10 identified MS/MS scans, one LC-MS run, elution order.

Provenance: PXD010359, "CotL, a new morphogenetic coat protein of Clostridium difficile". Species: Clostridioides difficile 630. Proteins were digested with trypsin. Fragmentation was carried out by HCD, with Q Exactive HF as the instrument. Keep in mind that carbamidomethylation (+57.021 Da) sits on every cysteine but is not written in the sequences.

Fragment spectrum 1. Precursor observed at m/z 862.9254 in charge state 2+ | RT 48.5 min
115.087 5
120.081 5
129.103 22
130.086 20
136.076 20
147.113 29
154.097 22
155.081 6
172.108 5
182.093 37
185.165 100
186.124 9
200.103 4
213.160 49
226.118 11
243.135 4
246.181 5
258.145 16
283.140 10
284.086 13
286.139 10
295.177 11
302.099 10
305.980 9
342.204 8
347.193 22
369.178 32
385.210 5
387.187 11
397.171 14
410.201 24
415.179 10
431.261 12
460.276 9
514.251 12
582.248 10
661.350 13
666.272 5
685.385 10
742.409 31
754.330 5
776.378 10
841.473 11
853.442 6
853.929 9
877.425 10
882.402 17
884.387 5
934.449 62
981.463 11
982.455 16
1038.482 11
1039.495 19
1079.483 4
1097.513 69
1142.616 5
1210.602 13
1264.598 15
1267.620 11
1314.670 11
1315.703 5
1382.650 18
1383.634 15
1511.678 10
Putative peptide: VIEDGIYGTDTENAVK isolated at M+1
Assignment confidence: confident, 99%
Measured neutral mass: 1723.836 Da (M+1 peak)
Annotation: {"129.103": "y1-H2O", "130.086": "y1-NH3", "136.076": "imm(Y)", "147.113": "y1", "185.165": "a2", "213.160": "b2", "243.135": "int IE", "246.181": "y2", "284.086": "int EDG-H2O", "286.139": "int DGI", "302.099": "int EDG", "342.204": "b3", "431.261": "y4", "514.251": "b5", "661.350": "y6", "776.378": "y7", "877.425": "y8", "934.449": "y9", "1097.513": "y10", "1210.602": "y11", "1267.620": "y12", "1382.650": "y13", "1511.678": "y14"}

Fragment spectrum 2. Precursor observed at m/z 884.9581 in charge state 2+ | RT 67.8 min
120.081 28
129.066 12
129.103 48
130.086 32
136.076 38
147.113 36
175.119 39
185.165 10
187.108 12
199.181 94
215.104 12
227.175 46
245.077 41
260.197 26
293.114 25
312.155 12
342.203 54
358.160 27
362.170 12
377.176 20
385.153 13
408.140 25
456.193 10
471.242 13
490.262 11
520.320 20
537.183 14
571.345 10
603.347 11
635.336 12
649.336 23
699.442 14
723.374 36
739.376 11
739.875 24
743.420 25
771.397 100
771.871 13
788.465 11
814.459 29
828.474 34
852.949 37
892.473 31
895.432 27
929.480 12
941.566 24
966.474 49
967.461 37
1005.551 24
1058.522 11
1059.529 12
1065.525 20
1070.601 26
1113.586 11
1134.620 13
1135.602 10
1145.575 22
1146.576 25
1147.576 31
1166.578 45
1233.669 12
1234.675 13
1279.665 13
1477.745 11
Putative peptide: LLDEYEIEKDM[+15.9949]LLK isolated at M+1
Assignment confidence: confident, 99%
Measured neutral mass: 1767.902 Da (M+1 peak)
Annotation: {"129.103": "y1-H2O", "130.086": "y1-NH3", "136.076": "imm(Y)", "147.113": "y1", "199.181": "a2", "227.175": "b2", "260.197": "y2", "342.203": "b3", "358.160": "int LDE", "408.140": "int DEY", "471.242": "b4", "520.320": "y4", "537.183": "int DEYE", "571.345": "y5-CH4SO", "635.336": "y5", "649.336": "y10++", "699.442": "y6-CH4SO", "892.473": "y7", "941.566": "y8-CH4SO", "1005.551": "y8", "1134.620": "y9", "1233.669": "y10-CH4SO", "1234.675": "y10-CH4SO isotope", "1279.665": "y10-H2O", "1477.745": "y12-CH4SO"}

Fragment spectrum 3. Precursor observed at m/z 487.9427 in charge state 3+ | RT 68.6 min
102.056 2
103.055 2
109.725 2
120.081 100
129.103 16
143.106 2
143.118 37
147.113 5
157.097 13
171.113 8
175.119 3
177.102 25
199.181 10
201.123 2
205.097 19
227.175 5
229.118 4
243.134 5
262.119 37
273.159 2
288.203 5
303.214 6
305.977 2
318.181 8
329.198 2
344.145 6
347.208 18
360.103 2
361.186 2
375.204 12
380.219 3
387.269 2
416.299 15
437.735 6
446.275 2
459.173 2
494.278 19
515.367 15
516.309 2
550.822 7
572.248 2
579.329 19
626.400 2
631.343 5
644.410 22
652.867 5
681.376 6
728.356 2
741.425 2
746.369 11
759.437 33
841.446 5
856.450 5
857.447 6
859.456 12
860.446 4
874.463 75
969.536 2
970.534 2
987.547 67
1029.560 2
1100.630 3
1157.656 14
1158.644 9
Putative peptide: VGFGIIDDEVIRK isolated at M+1
Assignment confidence: confident, 99%
Measured neutral mass: 1460.806 Da (M+1 peak)
Annotation: {"102.056": "imm(E)", "120.081": "imm(F)", "129.103": "a2", "143.118": "int GI-CO", "147.113": "y1", "157.097": "b2", "171.113": "int GI", "177.102": "int GF-CO", "199.181": "int II-CO", "201.123": "int ID-CO", "205.097": "int GF", "227.175": "int II", "229.118": "int ID", "262.119": "int GFG", "303.214": "y2", "318.181": "int FGI", "344.145": "int IDD", "360.103": "int DDE", "361.186": "b4", "375.204": "int GFGI", "380.219": "y6++", "416.299": "y3", "437.735": "y7++", "459.173": "int DDEV", "494.278": "y8++", "515.367": "y4", "550.822": "y9++", "579.329": "y10++", "626.400": "y5-H2O", "644.410": "y5", "652.867": "y11++", "681.376": "y12++", "741.425": "y6-H2O", "759.437": "y6", "856.450": "y7-H2O", "857.447": "y7-H2O isotope", "874.463": "y7", "969.536": "y8-H2O", "970.534": "y8-H2O isotope", "987.547": "y8", "1100.630": "y9", "1157.656": "y10"}

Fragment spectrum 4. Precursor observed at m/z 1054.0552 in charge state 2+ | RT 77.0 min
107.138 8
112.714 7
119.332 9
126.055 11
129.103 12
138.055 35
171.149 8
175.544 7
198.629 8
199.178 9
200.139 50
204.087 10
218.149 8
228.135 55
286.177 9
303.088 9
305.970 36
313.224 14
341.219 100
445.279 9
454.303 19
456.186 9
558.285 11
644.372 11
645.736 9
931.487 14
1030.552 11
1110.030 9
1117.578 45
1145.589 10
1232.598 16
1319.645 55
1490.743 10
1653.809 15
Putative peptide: NLIIYAVSDSVGETAQQVAK isolated at M+1
Assignment confidence: confident, 99%
Measured neutral mass: 2106.096 Da (M+1 peak)
Annotation: {"129.103": "y1-H2O", "200.139": "a2", "218.149": "y2", "228.135": "b2", "313.224": "a3", "341.219": "b3", "445.279": "y4", "454.303": "b4", "644.372": "y6", "931.487": "y9", "1030.552": "y10", "1117.578": "y11", "1232.598": "y12", "1319.645": "y13"}

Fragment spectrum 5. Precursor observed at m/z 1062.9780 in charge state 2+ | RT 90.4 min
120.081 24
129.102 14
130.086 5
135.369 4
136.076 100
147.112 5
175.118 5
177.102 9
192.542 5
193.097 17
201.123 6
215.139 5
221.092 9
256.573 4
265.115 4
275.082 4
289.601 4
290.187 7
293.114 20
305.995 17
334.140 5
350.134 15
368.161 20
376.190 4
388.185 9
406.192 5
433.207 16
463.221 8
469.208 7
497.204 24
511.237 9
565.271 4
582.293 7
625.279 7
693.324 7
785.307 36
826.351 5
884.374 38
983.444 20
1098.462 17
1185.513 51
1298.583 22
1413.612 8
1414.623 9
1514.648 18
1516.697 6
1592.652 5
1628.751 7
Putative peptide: FGYELTDISDVVCNCGFK isolated at M+1
Assignment confidence: confident, 99%
Measured neutral mass: 2123.941 Da (M+1 peak)
Annotation: {"120.081": "imm(F)", "129.102": "y1-H2O", "130.086": "y1-NH3", "136.076": "imm(Y)", "147.112": "y1", "177.102": "a2", "193.097": "int GY-CO", "201.123": "int IS", "215.139": "int LT", "221.092": "int GY", "275.082": "int CN", "293.114": "int YE", "350.134": "int GYE", "368.161": "b3", "463.221": "int GYEL", "469.208": "a4", "497.204": "b4", "511.237": "y4", "625.279": "y5", "693.324": "b6-H2O", "785.307": "y6", "826.351": "b7", "884.374": "y7", "983.444": "y8", "1098.462": "y9", "1185.513": "y10", "1298.583": "y11", "1413.612": "y12", "1414.623": "y12 isotope", "1514.648": "y13"}

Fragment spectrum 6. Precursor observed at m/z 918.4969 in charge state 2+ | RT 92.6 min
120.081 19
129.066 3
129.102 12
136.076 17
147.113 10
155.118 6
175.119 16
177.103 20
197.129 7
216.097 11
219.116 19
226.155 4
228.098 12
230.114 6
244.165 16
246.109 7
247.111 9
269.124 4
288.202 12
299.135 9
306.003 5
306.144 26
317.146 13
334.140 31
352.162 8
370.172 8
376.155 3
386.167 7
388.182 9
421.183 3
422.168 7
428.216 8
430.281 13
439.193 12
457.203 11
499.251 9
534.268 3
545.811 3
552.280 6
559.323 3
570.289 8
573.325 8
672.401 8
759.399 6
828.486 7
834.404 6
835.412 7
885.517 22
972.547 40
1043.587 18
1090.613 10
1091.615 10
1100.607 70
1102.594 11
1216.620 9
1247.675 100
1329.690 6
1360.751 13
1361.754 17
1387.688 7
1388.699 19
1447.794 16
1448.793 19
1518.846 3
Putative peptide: STGAASIFGASGGVLEAALR isolated at M+1
Assignment confidence: fairly confident, 90%
Measured neutral mass: 1834.979 Da (M+1 peak)
Annotation: {"120.081": "imm(F)", "129.066": "int GA", "175.119": "y1", "216.097": "int GAS", "228.098": "b3-H2O", "230.114": "int TGA", "246.109": "b3", "288.202": "y2", "299.135": "b4-H2O", "317.146": "b4", "370.172": "b5-H2O", "388.182": "b5", "430.281": "y4", "457.203": "b6-H2O", "559.323": "y5", "570.289": "b7-H2O", "672.401": "y6", "828.486": "y8", "885.517": "y9", "972.547": "y10", "1043.587": "y11", "1100.607": "y12", "1247.675": "y13", "1360.751": "y14", "1361.754": "y14 isotope", "1387.688": "b16-H2O", "1388.699": "b16-H2O isotope", "1447.794": "y15", "1448.793": "y15 isotope", "1518.846": "y16"}

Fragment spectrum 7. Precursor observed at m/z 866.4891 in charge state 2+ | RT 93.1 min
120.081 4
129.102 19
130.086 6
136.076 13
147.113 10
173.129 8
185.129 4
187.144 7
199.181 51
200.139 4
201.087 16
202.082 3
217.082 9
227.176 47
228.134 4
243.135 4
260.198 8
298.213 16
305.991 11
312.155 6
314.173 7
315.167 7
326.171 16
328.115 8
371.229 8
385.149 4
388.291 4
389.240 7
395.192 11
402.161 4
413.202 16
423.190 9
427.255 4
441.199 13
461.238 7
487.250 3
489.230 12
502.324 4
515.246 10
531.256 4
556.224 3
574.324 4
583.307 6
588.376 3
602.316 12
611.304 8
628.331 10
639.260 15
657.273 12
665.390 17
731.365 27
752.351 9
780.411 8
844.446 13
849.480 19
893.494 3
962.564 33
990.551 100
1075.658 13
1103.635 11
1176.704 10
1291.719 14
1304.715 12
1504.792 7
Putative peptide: LLAESNIPLDYLEIK isolated at M+1
Assignment confidence: fairly confident, 90%
Measured neutral mass: 1730.964 Da (M+1 peak)
Annotation: {"129.102": "y1-H2O", "130.086": "y1-NH3", "136.076": "imm(Y)", "147.113": "y1", "185.129": "int LA", "199.181": "a2", "200.139": "int NI-CO", "201.087": "int AE", "202.082": "int SN", "217.082": "int ES", "227.176": "b2", "228.134": "int NI", "243.135": "int LE", "260.198": "y2", "298.213": "b3", "314.173": "int LAE", "315.167": "int SNI", "326.171": "int PLD", "371.229": "y3-H2O", "389.240": "y3", "402.161": "int AESN", "427.255": "b4", "502.324": "y4", "602.316": "int PLDYL", "611.304": "b6-NH3", "628.331": "b6", "665.390": "y5", "731.365": "int PLDYLE", "780.411": "y6", "893.494": "y7", "990.551": "y8", "1103.635": "y9", "1304.715": "y11", "1504.792": "y13"}

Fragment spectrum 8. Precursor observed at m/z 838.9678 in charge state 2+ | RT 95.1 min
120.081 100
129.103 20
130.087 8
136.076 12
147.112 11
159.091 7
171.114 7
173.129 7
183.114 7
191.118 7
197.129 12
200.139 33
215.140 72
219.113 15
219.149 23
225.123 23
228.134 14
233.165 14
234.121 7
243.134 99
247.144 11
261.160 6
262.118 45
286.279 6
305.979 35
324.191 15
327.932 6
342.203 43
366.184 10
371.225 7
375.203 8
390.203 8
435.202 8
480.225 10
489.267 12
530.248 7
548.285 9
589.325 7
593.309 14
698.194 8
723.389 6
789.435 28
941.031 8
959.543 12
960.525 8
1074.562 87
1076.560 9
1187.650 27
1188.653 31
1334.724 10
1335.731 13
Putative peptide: ELVFIDGISLAEEIK isolated at M+1
Assignment confidence: fairly confident, 90%
Measured neutral mass: 1675.921 Da (M+1 peak)
Annotation: {"120.081": "imm(F)", "129.103": "y1-H2O", "130.087": "y1-NH3", "147.112": "y1", "171.114": "int GI", "215.140": "a2", "219.149": "int VF-CO", "225.123": "b2-H2O", "233.165": "int FI-CO", "243.134": "b2", "247.144": "int VF", "261.160": "int FI", "324.191": "b3-H2O", "342.203": "b3", "371.225": "y3-H2O", "489.267": "b4", "589.325": "y5", "789.435": "y7", "959.543": "y9", "1074.562": "y10", "1187.650": "y11", "1188.653": "y11 isotope", "1334.724": "y12", "1335.731": "y12 isotope"}

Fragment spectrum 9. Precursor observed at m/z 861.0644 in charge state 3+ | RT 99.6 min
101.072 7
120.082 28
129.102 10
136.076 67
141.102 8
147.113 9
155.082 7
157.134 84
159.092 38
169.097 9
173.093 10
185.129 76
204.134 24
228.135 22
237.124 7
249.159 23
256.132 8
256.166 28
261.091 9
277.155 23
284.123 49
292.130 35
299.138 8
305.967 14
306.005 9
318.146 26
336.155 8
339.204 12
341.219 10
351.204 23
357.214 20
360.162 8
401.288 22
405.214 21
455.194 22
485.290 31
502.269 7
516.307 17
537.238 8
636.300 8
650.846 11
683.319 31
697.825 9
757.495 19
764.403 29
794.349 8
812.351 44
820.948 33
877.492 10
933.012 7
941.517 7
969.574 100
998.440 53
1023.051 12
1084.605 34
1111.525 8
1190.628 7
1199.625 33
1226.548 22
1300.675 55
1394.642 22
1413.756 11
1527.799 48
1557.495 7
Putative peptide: YLM[+15.9949]EVFEEQPADLWESNMFGK isolated at M+2
Assignment confidence: fairly confident, 90%
Measured neutral mass: 2580.171 Da (M+2 peak)
Annotation: {"101.072": "imm(Q)", "120.082": "imm(F)", "129.102": "y1-H2O", "136.076": "imm(Y)", "147.113": "y1", "159.092": "imm(W)", "204.134": "y2", "249.159": "a2", "277.155": "b2", "284.123": "int PAD", "351.204": "y3", "683.319": "y6", "697.825": "y12++", "794.349": "y7-H2O", "998.440": "y8", "1111.525": "y9", "1226.548": "y10", "1394.642": "y12"}

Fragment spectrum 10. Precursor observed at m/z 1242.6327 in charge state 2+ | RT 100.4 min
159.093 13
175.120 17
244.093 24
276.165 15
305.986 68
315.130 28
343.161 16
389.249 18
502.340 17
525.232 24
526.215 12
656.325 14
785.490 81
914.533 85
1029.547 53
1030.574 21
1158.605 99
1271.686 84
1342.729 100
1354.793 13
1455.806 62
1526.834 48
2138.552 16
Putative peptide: EVNEALDWALAIEDEPSVIITR isolated at M+1
Assignment confidence: confident, 99%
Measured neutral mass: 2483.251 Da (M+1 peak)
Annotation: {"159.093": "imm(W)", "175.120": "y1", "244.093": "int NE", "276.165": "y2", "315.130": "int NEA", "343.161": "b3", "389.249": "y3", "502.340": "y4", "525.232": "b5-H2O", "526.215": "b5-NH3", "656.325": "b6", "785.490": "y7", "914.533": "y8", "1029.547": "y9", "1158.605": "y10", "1271.686": "y11", "1342.729": "y12", "1455.806": "y13", "1526.834": "y14"}